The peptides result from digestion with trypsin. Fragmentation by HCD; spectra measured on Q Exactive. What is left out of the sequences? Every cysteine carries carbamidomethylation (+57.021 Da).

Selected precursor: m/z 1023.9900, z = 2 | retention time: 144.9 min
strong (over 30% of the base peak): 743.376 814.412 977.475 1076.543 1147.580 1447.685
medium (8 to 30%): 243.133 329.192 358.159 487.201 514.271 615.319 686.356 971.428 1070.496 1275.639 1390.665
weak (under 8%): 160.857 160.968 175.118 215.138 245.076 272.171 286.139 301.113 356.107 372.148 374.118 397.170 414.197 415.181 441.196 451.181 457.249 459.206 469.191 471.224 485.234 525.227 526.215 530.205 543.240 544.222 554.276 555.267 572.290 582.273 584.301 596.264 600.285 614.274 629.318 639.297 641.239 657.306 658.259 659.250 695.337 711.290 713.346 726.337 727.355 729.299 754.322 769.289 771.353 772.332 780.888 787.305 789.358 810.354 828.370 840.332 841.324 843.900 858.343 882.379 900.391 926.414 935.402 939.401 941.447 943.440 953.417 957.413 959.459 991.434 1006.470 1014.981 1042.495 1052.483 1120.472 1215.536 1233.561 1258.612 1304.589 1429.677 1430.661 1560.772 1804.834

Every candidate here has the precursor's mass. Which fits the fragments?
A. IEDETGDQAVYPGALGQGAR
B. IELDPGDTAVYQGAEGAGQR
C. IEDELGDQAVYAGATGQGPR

IEDELGDQAVYAGATGQGPR, option C. b and y ions matched to peaks: 7 for A, 4 for B and 29 for C.

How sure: very strong, 99%
Ion assignments: 175.118 (y1), 215.138 (a2), 243.133 (b2), 245.076 (ED internal), 272.171 (y2), 286.139 (LGD internal), 301.113 (GDQ internal), 329.192 (y3), 356.107 (EDE-H2O internal), 358.159 (b3), 372.148 (GDQA internal), 374.118 (EDE internal), 414.197 (LGDQ internal), 415.181 (DELG internal), 457.249 (y4), 459.206 (a4), 469.191 (b4-H2O), 487.201 (b4), 514.271 (y5), 572.290 (a5), 582.273 (b5-H2O), 600.285 (b5), 615.319 (y6), 629.318 (y13-H2O²⁺), 639.297 (b6-H2O), 657.306 (b6), 686.356 (y7), 743.376 (y8), 754.322 (b7-H2O), 772.332 (b7), 780.888 (y16²⁺), 814.412 (y9), 882.379 (b8-H2O), 900.391 (b8), 953.417 (b9-H2O), 959.459 (y10-H2O), 971.428 (b9), 977.475 (y10), 1014.981 (p-H2O²⁺), 1042.495 (a10), 1052.483 (b10-H2O), 1070.496 (b10), 1076.543 (y11), 1147.580 (y12), 1233.561 (b11), 1258.612 (y13-NH3), 1275.639 (y13), 1304.589 (b12), 1390.665 (y14), 1429.677 (y15-H2O), 1430.661 (y15-NH3), 1447.685 (y15), 1560.772 (y16), 1804.834 (y18)